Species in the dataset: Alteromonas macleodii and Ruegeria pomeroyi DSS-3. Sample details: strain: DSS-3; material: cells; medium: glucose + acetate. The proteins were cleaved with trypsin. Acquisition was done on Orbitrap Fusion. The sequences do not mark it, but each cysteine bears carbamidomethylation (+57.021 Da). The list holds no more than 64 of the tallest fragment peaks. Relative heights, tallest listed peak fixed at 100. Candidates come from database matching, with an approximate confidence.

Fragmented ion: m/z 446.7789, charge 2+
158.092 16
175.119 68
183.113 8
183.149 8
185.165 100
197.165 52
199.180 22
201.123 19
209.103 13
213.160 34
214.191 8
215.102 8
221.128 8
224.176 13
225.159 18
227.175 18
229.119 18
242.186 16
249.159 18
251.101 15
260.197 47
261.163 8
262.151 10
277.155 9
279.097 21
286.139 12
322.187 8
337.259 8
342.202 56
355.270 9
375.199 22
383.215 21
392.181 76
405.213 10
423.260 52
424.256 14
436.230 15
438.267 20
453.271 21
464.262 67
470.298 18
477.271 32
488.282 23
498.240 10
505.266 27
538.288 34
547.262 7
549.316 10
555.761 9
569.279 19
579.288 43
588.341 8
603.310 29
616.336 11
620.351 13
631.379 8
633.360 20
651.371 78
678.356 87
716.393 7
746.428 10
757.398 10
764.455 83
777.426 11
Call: KLLDYLK, probability 0.99
Modifications: none
Theoretical neutral mass: 891.5430 Da
Precursor error: +0.3 ppm
Backbone bonds with an ion: 5 of 6
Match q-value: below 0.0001
Neutral mass: 891.543 Da
Residues the ladder does not order: L6-K7
Ions assigned:
* 214.191 = a2
* 224.176 = b2-H2O
* 225.159 = b2-NH3
* 242.186 = b2
* 260.197 = y2
* 337.259 = b3-H2O
* 342.202 = internal LLD
* 355.270 = b3
* 392.181 = internal LDY
* 423.260 = y3
* 438.267 = prec-NH3++
* 453.271 = b4-NH3
* 470.298 = b4
* 505.266 = internal LLDY
* 538.288 = y4
* 616.336 = b5-NH3
* 633.360 = b5
* 651.371 = y5
* 764.455 = y6
Probably co-isolated: LAHNLAIDLAER/3 at m/z 445.92, with y1 175.119, b3 322.187, y3 375.199, b4 436.230, y4 488.282, b5 549.316, y5 603.310, b6 620.351, y6 716.393